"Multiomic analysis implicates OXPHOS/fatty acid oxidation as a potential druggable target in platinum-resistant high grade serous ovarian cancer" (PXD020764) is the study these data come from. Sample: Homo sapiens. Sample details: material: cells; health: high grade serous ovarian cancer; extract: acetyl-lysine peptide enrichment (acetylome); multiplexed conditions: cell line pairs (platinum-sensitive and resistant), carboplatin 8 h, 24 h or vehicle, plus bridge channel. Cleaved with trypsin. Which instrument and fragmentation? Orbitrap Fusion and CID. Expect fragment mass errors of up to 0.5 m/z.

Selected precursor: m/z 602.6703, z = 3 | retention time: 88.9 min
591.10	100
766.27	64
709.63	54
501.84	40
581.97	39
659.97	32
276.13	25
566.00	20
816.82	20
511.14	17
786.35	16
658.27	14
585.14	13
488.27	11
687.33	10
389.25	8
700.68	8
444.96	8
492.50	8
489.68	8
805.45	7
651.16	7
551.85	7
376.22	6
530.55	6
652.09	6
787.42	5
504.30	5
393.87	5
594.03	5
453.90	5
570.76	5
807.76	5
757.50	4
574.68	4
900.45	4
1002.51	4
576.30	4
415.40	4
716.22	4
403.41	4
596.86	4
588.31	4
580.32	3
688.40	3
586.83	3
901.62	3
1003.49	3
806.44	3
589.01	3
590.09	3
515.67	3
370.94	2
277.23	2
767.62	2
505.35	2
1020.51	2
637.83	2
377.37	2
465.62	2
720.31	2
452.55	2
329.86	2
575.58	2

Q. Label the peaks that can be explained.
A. 276.13 (y2 +TR) | 389.25 (y3 +L) | 488.27 (y4 +V) | 658.27 (y5 +K(+42.01)) | 805.45 (y6 +F) | 453.90 (y7(2+) +T) | 1020.51 (y8 +N) | 511.14 (y8(2+)) | 687.33 (b5) | 786.35 (b6 +V) | 900.45 (b7 +N) | 659.97 (b10(2+) +TFK(+42.01)) | 709.63 (b11(2+) +V) | 766.27 (b12(2+) +L) | 816.82 (b13(2+) +T) | 566.00 (b9-18(2+)) | 688.40 (b5 M+1) | 806.44 (y6 M+1) | 901.62 (b7 M+1)

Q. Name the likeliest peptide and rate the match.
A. (+229.16)-AVDDGVNTFK(+42.01)VLTR, probability 0.99